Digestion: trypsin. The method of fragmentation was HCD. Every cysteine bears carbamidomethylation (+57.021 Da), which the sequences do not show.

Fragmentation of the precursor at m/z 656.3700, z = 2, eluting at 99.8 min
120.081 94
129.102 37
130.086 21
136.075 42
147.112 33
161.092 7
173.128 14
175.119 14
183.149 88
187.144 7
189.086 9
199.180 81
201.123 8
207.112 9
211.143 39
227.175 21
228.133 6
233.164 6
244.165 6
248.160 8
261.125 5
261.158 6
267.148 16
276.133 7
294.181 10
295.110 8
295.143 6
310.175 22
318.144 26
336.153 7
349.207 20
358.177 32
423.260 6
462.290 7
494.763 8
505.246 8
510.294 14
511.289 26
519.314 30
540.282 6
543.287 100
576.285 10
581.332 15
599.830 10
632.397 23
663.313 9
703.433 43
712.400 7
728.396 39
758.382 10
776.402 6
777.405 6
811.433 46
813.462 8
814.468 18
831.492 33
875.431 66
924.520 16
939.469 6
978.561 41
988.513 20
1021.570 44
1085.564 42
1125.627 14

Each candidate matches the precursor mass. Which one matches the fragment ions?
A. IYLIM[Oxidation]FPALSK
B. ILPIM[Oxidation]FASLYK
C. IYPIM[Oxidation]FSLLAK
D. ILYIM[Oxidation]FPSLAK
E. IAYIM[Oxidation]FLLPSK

Option B, ILPIM[Oxidation]FASLYK. The matched b and y ions number 2 for A, 13 for B, 2 for C, 5 for D and 2 for E.

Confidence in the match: high
Assignments:
y1: 147.11
y2: 310.18
y3: 423.26
y4: 510.29
y5: 581.33
y6: 728.40
y7: 875.43
y8: 988.51
y8^2: 494.76
y9: 1085.56
y9^2: 543.29
y10^2: 599.83
b2: 227.18
y1-H2O: 129.10
y1-NH3: 130.09
y7-CH4SO: 811.43
y8-CH4SO: 924.52
y9-CH4SO: 1021.57
y9-CH4SO^2: 511.29
a2: 199.18
internal SL-CO: 173.13
internal LP-CO: 183.15
internal SL: 201.12
internal LP: 211.14
internal IM[Oxidation]: 261.13
internal M[Oxidation]F: 295.11
internal PIM[Oxidation]: 358.18
internal PIM[Oxidation]F: 505.25
internal PIM[Oxidation]FA: 576.29
internal PIM[Oxidation]FAS: 663.31
imm. F: 120.08
imm. Y: 136.08